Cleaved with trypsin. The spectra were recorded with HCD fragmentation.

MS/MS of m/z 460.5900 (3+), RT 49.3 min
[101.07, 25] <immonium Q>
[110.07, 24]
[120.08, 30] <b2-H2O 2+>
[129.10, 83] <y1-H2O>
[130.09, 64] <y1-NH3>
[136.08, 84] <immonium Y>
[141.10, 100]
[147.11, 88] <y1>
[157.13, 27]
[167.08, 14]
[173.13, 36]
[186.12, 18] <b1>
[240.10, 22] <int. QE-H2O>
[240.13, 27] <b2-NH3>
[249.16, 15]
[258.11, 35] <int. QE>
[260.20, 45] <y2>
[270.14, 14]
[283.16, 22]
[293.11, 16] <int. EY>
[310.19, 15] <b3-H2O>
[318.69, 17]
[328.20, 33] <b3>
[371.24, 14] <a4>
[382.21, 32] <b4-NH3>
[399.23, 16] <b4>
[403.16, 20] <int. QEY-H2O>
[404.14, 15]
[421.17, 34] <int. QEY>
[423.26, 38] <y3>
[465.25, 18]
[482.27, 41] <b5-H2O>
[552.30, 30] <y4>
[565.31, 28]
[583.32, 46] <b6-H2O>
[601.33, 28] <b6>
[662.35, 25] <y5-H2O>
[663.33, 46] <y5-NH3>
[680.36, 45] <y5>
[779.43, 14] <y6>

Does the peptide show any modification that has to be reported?
Yes - carbamidomethylation on the N-terminus.

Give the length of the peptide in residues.
Its length is 12 residues.

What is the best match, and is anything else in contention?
{"(+57.02)-KAAATTVQEYLK": 0.90}

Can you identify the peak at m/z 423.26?
Peak m/z 423.26 -> y3: the last 3 residues (YLK), charge 1+.

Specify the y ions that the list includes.
y1, y2, y3, y4, y5 and y6.